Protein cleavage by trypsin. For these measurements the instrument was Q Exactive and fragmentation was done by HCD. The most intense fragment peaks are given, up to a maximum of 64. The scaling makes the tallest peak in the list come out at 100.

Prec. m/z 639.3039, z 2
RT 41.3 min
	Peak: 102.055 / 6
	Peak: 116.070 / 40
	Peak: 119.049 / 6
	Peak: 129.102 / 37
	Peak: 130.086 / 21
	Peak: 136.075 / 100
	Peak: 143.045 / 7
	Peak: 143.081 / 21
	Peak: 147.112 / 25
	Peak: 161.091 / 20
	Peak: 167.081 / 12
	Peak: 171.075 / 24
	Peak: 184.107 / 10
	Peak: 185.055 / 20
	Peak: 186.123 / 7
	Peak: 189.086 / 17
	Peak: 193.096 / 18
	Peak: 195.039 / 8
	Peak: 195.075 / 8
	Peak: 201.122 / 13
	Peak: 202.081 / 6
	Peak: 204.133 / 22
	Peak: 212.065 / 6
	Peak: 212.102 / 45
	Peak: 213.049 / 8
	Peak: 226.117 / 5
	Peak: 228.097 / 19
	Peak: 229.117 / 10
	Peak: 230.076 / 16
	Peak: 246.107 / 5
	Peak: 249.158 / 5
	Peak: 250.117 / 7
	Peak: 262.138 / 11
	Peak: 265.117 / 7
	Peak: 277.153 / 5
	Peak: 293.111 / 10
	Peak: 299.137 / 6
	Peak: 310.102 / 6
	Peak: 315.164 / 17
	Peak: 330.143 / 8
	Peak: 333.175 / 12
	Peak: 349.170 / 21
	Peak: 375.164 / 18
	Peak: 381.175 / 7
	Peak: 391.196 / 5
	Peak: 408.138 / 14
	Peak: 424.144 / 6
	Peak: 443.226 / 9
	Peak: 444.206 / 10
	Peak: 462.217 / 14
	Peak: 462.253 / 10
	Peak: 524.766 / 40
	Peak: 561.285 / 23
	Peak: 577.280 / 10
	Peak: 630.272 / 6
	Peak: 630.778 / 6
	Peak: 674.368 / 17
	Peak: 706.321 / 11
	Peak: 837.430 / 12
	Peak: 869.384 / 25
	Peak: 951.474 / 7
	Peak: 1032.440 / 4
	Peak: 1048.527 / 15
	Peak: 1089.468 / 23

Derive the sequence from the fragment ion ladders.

In neutral form, the 2+ precursor at m/z 639.3039 has a mass of 1276.593 Da.

The y ions, taken from the C-terminus, build up from water plus a proton (19.018):
y1 147.112: +128.094 = K
y2 204.133: +57.021 = G
y3 333.175: +129.042 = E
y4 462.217: +129.042 = E
y5 561.285: +99.068 = V
y6 674.368: +113.083 = L/I
y7 837.430: +163.062 = Y
y8 951.474: +114.044 = N
y9 1048.527: +97.053 = P
Whole peptide (MH+) minus the last y ion: 229.07 = a gap (could be D + N, in either order)

So far the sequence reads {229.07}PNYLVEEGK, with masses in place of the unread parts. L is written for L/I.

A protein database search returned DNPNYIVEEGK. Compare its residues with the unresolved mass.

229.07: DN, 229.070 by calculation
The peptide's calculated mass is 1276.594 Da.

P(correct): 0.99
Peak identities: [(102.055, "immonium E"), (129.102, "y1-H2O"), (130.086, "y1-NH3"), (136.075, "immonium Y"), (147.112, "y1"), (184.107, "internal-NP-CO"), (186.123, "y2-H2O"), (201.122, "internal-VE-CO"), (202.081, "a2"), (204.133, "y2"), (212.065, "b2-H2O"), (212.102, "internal-NP"), (213.049, "b2-NH3"), (229.117, "internal-VE"), (230.076, "b2"), (249.158, "internal-YI-CO"), (277.153, "internal-YI"), (310.102, "b3-NH3"), (315.164, "y3-H2O"), (333.175, "y3"), (375.164, "internal-PNY"), (391.196, "internal-NYI"), (424.144, "b4-NH3"), (444.206, "y4-H2O"), (462.217, "y4"), (524.766, "y9^2"), (561.285, "y5"), (674.368, "y6"), (837.430, "y7"), (951.474, "y8"), (1048.527, "y9")]